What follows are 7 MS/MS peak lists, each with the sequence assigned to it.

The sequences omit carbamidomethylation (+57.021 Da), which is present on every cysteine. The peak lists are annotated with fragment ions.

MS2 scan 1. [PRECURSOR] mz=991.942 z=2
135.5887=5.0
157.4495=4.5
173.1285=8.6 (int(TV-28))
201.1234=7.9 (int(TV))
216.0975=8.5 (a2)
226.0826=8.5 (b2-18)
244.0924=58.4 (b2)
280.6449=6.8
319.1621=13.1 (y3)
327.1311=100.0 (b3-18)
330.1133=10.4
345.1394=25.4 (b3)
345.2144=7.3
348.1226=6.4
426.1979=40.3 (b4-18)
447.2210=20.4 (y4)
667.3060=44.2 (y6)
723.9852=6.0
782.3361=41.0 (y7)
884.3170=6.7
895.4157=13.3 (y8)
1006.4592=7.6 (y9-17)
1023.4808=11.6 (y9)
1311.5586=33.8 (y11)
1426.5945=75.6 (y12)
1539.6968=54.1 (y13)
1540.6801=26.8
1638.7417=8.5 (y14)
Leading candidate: NETVIDCQQIDGYQGDK 99%
Elemental formula: C81H127N23O33S
Intensity explained: 88%
Backbone bonds with an ion: 11 of 16
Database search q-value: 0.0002
Residues whose order the peaks leave open: N1-E2, C7-Q8, G12-Y13, G15-K17

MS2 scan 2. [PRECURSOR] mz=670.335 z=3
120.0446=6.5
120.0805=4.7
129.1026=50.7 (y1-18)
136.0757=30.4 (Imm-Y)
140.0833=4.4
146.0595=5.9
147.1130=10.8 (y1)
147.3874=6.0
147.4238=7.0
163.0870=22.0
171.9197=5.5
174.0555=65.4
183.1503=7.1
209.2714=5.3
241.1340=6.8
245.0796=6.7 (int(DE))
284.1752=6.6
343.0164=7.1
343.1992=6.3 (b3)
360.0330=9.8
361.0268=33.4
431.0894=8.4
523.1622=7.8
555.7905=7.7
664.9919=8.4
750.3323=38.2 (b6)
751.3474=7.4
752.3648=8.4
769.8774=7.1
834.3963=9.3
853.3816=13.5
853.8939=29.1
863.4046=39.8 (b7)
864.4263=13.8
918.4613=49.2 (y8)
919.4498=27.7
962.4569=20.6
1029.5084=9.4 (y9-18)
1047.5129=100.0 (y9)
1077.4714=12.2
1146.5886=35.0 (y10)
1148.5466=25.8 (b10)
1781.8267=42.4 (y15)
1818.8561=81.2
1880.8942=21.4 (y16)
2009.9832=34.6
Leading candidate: KVDEYDIVEGESVRQDK 99%
Elemental formula: C85H137N23O33
Intensity explained: 48%
Backbone bonds with an ion: 9 of 16
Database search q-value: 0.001
Source protein: Uncharacterized protein LOC113504712 (LOC113504712, A0A7E5WQB0)
Residues: 94-110
Residues whose order the peaks leave open: E4-D6, E11-D16

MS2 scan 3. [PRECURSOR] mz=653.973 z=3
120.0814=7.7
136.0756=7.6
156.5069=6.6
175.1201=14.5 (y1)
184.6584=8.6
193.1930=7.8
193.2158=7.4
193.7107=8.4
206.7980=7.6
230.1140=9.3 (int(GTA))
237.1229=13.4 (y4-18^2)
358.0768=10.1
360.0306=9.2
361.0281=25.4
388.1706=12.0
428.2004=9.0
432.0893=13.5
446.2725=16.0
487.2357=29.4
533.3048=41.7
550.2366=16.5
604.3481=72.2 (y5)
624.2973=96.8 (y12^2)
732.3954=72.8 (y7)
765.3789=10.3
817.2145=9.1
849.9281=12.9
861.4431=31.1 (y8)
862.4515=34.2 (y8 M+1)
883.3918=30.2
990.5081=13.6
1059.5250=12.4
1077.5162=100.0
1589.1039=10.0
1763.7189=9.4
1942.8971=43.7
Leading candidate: WPGTAAEEEAGEAGLQSTR 90%
Elemental formula: C82H126N24O32
Intensity explained: 41%
Backbone bonds with an ion: 5 of 18
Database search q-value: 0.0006
Source protein: Maternal protein pumilio isoform X1 (LOC113492886, A0A7E5VDP0)
Residues: 11-29
Residues whose order the peaks leave open: W1-E7, E8-G11, A13-G14, L15-T18

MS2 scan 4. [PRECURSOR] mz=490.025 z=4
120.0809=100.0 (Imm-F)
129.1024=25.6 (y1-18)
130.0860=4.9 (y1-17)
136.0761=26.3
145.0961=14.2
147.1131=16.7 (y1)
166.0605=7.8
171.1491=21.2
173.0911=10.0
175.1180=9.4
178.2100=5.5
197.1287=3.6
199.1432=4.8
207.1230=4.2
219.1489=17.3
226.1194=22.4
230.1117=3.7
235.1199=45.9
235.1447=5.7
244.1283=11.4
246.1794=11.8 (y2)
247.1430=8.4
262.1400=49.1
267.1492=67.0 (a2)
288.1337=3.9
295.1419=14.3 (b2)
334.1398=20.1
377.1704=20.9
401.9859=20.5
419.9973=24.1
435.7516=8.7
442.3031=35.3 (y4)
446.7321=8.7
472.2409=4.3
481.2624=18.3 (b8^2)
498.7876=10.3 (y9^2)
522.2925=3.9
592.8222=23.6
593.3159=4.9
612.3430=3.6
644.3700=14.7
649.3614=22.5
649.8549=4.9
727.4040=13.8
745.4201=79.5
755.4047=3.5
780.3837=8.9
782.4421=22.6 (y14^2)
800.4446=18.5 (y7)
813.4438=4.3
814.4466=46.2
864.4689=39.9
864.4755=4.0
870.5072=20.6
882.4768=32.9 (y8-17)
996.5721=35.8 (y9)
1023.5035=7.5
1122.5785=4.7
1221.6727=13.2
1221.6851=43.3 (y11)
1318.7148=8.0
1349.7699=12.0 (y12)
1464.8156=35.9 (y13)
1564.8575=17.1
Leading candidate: FFVVDKPQPVDKDPVVK 99%
Elemental formula: C93H145N21O25
Intensity explained: 41%
Backbone bonds with an ion: 10 of 16
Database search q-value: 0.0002
Source protein: Glyoxalase domain-containing protein 4 (LOC113491685, A0A7E5V8F7)
Residues: 124-140
Residues whose order the peaks leave open: P7-Q8, P9-V10, D11-D13, P14-V15

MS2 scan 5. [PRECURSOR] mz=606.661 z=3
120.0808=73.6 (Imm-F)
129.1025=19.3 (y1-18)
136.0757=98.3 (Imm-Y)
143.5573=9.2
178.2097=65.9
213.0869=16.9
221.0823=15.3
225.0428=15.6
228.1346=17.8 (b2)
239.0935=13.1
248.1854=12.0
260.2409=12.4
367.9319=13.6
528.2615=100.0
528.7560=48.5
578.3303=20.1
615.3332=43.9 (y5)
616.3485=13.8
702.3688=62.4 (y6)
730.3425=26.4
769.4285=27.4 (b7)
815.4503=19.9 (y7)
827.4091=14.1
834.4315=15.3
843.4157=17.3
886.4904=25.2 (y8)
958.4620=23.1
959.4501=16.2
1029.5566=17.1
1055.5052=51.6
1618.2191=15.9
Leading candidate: VQLPPSFYALSPEEIK 90%
Elemental formula: C86H132N18O25
Intensity explained: 41%
Backbone bonds with an ion: 6 of 15
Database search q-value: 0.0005
Residues whose order the peaks leave open: V1-Q2, L3-F7, P12-K16

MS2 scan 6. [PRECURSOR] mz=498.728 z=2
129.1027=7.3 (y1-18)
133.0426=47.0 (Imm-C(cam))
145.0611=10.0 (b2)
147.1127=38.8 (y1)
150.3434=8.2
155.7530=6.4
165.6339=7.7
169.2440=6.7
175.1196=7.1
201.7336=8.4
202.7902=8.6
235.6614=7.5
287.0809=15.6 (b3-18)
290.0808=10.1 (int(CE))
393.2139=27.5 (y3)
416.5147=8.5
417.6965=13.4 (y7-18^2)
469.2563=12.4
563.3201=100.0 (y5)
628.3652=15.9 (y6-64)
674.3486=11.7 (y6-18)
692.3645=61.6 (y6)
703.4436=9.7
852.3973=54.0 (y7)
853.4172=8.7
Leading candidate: GSCEGLM[Oxidation]VK 99%
Elemental formula: C39H69N11O15S2
Intensity explained: 81%
Backbone bonds with an ion: 5 of 8
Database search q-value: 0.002
Source protein: DNA ligase (LOC113494405, A0A7E5VJR0)
Residues: 694-702
Residues whose order the peaks leave open: G1-S2, G5-L6, M7-V8

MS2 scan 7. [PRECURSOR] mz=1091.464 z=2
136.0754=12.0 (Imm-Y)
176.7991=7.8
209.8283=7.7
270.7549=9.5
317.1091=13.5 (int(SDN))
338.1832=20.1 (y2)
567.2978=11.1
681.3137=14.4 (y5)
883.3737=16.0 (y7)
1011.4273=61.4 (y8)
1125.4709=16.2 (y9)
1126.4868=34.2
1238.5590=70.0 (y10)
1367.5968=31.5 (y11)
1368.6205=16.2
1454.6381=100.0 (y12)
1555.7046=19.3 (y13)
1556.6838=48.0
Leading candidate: YSDNFTSELNQSDDVEYR 99%
Elemental formula: C92H132N24O38
Intensity explained: 74%
Backbone bonds with an ion: 9 of 17
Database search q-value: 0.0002
Residues whose order the peaks leave open: Y1-F5, S12-D13, D14-E16, Y17-R18

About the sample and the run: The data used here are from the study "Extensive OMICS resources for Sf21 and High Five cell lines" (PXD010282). Organisms in this study: Spodoptera frugiperda and Trichoplusia ni. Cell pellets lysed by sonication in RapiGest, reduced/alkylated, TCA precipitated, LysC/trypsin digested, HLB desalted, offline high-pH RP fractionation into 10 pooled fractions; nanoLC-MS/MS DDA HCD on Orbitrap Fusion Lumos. The proteins underwent trypsin digestion. Where isotope peaks gave a fragment's charge, it was converted to its singly charged m/z.